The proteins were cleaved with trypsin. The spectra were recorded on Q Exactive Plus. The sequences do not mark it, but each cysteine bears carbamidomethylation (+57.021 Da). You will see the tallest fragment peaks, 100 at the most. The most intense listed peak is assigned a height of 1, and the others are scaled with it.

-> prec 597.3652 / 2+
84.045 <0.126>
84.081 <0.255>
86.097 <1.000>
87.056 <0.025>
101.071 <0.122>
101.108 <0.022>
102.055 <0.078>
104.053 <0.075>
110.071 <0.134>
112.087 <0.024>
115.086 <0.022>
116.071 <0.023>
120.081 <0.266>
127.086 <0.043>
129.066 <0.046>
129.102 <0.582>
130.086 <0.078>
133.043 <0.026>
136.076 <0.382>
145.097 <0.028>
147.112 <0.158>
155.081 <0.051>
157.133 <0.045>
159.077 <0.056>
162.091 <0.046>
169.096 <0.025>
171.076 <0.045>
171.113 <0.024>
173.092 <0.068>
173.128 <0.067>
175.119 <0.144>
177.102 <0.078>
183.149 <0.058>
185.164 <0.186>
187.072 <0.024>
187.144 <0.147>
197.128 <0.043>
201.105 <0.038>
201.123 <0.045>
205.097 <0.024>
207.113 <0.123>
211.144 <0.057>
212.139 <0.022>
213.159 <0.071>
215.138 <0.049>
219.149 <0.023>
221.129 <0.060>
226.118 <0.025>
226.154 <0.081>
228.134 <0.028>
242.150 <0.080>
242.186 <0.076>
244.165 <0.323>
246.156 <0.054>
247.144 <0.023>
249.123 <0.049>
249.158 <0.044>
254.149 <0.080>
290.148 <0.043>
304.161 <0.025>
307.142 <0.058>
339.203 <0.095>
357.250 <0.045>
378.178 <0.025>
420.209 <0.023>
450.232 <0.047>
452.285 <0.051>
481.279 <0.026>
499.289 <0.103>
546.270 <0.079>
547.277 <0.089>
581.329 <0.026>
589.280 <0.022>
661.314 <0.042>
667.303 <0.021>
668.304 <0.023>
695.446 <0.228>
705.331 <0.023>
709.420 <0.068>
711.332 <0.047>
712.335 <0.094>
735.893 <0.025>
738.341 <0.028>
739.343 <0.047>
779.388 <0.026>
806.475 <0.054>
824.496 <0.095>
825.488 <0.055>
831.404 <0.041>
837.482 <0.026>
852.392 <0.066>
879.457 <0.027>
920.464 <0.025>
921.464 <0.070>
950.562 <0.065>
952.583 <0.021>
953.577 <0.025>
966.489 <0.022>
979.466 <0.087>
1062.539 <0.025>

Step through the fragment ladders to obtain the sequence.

A neutral mass of 1192.716 Da follows from the precursor at m/z 597.3652 with charge 2+.

y ions: C-terminus first, starting mass water plus a proton (19.018):
y1 147.112: +128.094 = K
y2 244.165: +97.053 = P
y3 357.250: +113.085 = L/I
y(n) 695.446: +338.196 = a gap that this step does not resolve
y(n) 824.496: +129.050 = E
y(n) 952.583: +128.087 = K
Gap between the last y ion and the whole peptide (MH+): 241.14 = a gap, perhaps L/I + Q

We read the b series from the N-terminus, starting from a proton (1.007):
b(n) 129.066: +128.059 = a gap, perhaps Q, or A + G
b(n) 242.150: +113.084 = L/I
b(n) 499.289: +257.139 = a gap, perhaps E + K, or R + T
b(n) 709.420: +210.131 = a gap, perhaps L/I + P
b(n) 837.482: +128.062 = Q
b(n) 950.562: +113.080 = L/I
How far from the last b ion to MH+ minus water? 225.15 = a gap, perhaps K + P

Combined: <gap 128.059>LKE<gap 210.131>QLPK. These steps give only the mass of each gap. Leu and Ile weigh the same, so both are written L.

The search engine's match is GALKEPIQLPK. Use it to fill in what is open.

GA weighs 128.059, for the gap of 128.059.
PI weighs 210.137, for the gap of 210.131.
Calculated mass 1192.718 Da; observed 1192.716 Da.

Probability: 99%
Assignments: 84.045 [E-H2O immonium]; 84.081 [K-NH3 immonium]; 86.097 [L/I immonium]; 101.071 [a2]; 101.108 [K immonium]; 102.055 [E immonium]; 129.066 [b2]; 129.102 [y1-H2O]; 130.086 [y1-NH3]; 147.112 [y1]; 226.154 [y2-H2O]; 242.150 [b3]; 244.165 [y2]; 339.203 [int(PIQ)]; 357.250 [y3]; 452.285 [int(PIQL)]; 481.279 [b5-H2O]; 499.289 [b5]; 695.446 [y6]; 709.420 [b7]; 806.475 [y7-H2O]; 824.496 [y7]; 837.482 [b8]; 950.562 [b9]; 952.583 [y8]